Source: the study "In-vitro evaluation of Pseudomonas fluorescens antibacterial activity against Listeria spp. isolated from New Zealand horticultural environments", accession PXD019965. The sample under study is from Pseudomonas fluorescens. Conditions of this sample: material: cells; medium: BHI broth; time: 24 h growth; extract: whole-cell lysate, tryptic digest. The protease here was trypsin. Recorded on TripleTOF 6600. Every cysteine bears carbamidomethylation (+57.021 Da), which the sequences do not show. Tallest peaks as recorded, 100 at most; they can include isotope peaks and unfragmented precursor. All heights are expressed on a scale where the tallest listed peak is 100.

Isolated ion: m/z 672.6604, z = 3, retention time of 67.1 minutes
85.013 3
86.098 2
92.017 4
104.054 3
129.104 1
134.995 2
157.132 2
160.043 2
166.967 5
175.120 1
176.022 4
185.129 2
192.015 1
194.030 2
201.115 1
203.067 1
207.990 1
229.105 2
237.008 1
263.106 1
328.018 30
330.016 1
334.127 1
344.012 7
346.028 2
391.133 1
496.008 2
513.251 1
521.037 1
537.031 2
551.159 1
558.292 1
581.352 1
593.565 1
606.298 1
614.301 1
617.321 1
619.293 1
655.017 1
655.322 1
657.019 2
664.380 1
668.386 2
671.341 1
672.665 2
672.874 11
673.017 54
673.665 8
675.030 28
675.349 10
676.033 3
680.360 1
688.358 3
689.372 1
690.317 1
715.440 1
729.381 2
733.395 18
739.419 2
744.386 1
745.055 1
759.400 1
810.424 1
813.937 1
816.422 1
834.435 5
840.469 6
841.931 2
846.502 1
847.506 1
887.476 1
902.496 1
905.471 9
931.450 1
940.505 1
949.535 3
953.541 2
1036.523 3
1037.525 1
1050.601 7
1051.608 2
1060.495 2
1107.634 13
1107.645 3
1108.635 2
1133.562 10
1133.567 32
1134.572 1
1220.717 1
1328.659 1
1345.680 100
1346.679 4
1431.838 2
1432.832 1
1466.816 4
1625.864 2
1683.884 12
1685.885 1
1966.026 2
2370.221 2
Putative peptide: SDMGCGSTIGPITASHLGVR, 90%
Molecular formula: C82H138N26O29S2 | Calculated monoisotopic mass: 2014.9564 Da | Error: +1.4 ppm | Matched intensity: 11% | Cleavages seen: 13 of 19 | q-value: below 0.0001 | Source protein: Probable M18 family aminopeptidase 2 (apeB, C3K0D7) | Position in protein: 370-389 | Organism: Pseudomonas fluorescens | Neutral mass: 2014.959 Da
Peak identities: 86.10 Imm-L/I, 104.05 Imm-M, 175.12 y1, 203.07 b2, 391.13 b4, 551.16 b5, 581.35 y5, 668.39 y6, 672.67 precursor(3+), 739.42 y7, 840.47 y8, 841.93 y17(2+), 953.54 y9, 1050.60 y10, 1051.61 y10 M+1, 1107.63 y11, 1108.64 y11 M+1, 1220.72 y12, 1625.86 y16